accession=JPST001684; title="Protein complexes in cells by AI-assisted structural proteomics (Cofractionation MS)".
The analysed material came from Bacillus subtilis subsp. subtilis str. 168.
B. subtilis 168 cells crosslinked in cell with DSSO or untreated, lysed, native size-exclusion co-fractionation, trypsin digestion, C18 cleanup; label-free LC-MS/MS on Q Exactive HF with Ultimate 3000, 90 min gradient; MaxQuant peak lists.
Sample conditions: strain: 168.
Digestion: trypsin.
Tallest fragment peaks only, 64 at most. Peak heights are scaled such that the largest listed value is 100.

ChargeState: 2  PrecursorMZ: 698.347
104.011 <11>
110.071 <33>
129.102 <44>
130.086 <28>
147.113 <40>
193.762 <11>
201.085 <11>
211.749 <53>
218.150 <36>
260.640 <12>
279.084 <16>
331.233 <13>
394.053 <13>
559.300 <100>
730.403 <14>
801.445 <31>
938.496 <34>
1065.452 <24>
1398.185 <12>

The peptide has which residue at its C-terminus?
Lysine, symbol K.

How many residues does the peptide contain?
13 residues in total.

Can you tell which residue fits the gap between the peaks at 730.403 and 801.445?
For a gap of 71.042, the match is alanine (A), with residue mass 71.037.

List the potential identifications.
EAEQHAAQEALAK (99%)

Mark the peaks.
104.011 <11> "none"
110.071 <33> "immonium H"
129.102 <44> "y1-H2O"
130.086 <28> "y1-NH3"
147.113 <40> "y1"
193.762 <11> "none"
201.085 <11> "b2"
211.749 <53> "none"
218.150 <36> "y2"
260.640 <12> "none"
279.084 <16> "none"
331.233 <13> "y3"
394.053 <13> "none"
559.300 <100> "none"
730.403 <14> "y7"
801.445 <31> "y8"
938.496 <34> "y9"
1065.452 <24> "b10"
1398.185 <12> "none"

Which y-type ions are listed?
y1, y2, y3, y7, y8 and y9.